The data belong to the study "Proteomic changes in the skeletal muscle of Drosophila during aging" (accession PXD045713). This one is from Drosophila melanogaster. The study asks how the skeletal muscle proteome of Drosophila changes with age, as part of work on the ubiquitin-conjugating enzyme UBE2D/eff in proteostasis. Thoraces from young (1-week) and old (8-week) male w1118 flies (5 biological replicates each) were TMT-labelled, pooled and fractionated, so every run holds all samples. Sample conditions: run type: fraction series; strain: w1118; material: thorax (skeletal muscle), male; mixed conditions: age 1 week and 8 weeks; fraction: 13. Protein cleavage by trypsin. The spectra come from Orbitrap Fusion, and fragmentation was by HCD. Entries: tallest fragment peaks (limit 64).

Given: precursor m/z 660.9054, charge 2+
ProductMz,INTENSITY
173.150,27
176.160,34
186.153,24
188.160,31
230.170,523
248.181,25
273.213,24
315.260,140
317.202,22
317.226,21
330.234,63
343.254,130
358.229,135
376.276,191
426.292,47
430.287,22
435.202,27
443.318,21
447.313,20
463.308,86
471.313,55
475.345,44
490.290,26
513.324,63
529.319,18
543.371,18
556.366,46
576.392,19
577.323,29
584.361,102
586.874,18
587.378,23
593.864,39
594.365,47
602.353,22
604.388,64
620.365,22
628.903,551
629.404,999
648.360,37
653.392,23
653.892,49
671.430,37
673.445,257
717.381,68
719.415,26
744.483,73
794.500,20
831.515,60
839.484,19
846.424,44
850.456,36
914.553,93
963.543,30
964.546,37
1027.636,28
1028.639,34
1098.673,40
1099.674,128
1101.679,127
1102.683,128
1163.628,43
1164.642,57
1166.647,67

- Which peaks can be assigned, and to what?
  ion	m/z
prec-CH4SO++	628.903
tag ion	230.170
y4	673.445
y1	376.276
a1	315.260
b1	343.254
b4-CH4SO	584.361
y7-CH4SO	914.553
y2	463.308
y5	744.483
b3-CH4SO	513.324
y6	831.515
b2-CH4SO	426.292
b4	648.360
b3	577.323
b2	490.290
a4	620.365
b6-CH4SO	794.500
y3	576.392

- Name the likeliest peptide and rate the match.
  [TMT6plex]-LM[Oxidation]SAPLSK[TMT6plex]
Est. probability: 90%
Other candidates: none found

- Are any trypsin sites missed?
  No site was missed.

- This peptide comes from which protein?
  AT21895p (CG30384;CG30385;CG11074, Q7JRQ1), residues 160 to 167; the same sequence is also encoded elsewhere (other genes: 1).